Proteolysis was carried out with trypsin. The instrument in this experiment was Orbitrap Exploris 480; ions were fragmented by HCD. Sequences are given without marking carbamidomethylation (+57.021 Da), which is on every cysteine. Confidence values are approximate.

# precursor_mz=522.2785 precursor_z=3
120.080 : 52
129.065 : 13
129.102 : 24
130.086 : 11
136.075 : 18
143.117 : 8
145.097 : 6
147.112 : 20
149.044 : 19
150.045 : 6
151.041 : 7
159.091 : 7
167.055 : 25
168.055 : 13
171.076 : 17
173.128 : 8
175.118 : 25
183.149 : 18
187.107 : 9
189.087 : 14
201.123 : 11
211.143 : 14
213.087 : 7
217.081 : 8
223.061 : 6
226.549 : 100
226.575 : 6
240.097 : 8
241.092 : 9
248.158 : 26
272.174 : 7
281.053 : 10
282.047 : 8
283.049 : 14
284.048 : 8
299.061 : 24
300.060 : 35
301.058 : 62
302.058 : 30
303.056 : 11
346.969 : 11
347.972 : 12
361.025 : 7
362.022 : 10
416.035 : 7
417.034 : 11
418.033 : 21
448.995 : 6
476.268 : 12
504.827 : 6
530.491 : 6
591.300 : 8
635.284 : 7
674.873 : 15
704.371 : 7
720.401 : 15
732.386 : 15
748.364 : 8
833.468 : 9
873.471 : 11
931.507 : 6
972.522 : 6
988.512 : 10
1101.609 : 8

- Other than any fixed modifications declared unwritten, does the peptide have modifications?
  No, none to report.

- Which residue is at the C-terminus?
  Lysine, K.

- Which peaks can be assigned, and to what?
  147.112: y1 +K
248.158: y2 +T
476.268: y4 +VE
591.300: y5 +D
704.371: y6 +L
674.873: y11^2
732.386: y12^2 +D
217.081: b2 +TD
635.284: b5 +FDR
748.364: b6 +L
129.102: y1-H2O
130.086: y1-NH3
189.087: a2
120.080: immonium F

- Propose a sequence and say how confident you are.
  TDFDRLILDVETK [confident, 99%]

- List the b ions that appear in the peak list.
  b2, b5 and b6.